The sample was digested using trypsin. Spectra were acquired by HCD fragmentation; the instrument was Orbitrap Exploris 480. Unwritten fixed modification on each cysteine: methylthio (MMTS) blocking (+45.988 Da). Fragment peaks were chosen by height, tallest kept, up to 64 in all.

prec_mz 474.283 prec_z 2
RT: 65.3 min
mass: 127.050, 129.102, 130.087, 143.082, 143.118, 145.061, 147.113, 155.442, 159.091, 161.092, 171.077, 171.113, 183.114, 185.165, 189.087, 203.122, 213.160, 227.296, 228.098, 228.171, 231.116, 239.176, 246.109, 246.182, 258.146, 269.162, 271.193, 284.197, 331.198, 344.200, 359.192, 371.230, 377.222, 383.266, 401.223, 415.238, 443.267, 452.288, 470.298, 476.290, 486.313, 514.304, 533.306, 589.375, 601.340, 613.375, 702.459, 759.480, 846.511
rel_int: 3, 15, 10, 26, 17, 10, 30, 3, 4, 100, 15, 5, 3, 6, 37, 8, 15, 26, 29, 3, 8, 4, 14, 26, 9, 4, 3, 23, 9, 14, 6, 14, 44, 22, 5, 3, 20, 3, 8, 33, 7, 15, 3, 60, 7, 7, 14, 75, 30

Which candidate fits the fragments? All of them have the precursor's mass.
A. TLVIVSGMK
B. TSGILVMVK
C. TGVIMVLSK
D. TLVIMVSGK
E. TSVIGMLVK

Answer: B, TSGILVMVK.

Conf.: 99%
Assigned peaks: 127.050 [int(SG-H2O)], 129.102 [y1-H2O], 130.087 [y1-NH3], 143.118 [int(GI-CO)], 145.061 [int(SG)], 147.113 [y1], 161.092 [a2], 171.077 [b2-H2O], 171.113 [int(GI)], 185.165 [int(LV-CO)], 189.087 [b2], 203.122 [int(VM-CO)], 213.160 [int(LV)], 228.098 [b3-H2O], 228.171 [y2-H2O], 231.116 [int(VM)], 246.109 [b3], 246.182 [y2], 258.146 [int(SGI)], 284.197 [int(GIL)], 331.198 [a4], 344.200 [int(LVM)], 359.192 [b4], 371.230 [int(SGIL)], 377.222 [y3], 383.266 [int(GILV)], 443.267 [int(LVMV)], 476.290 [y4], 589.375 [y5], 702.459 [y6], 759.480 [y7], 846.511 [y8]